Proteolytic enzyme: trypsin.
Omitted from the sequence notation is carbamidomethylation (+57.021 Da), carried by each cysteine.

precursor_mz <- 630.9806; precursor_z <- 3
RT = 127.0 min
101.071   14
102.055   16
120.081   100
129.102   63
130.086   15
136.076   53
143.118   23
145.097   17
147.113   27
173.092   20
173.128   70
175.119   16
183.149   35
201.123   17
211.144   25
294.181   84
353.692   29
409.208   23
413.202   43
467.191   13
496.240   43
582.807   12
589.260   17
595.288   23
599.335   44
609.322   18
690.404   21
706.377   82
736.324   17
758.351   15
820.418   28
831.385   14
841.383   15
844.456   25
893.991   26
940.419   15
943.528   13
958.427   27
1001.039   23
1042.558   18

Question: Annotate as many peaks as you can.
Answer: 120.08 F immonium, 294.18 y2, 706.38 y6, 173.13 IS-CO internal, 129.10 y1-H2O, 136.08 Y immonium, 413.20 PISN[Deamidated] internal, 496.24 y4, 183.15 PI-CO internal, 353.69 y6²⁺, 820.42 y7, 147.11 y1, 958.43 b8, 211.14 PI internal, 409.21 y3, 173.09 a2, 609.32 y5, 201.12 IS internal, 736.32 b6-H2O, 589.26 b5-H2O, 102.06 a1, 130.09 y1-NH3, 940.42 b8-H2O, 467.19 DFFG internal

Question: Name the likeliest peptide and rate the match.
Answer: EAYKDFFGINPISN[Deamidated]FK (0.99)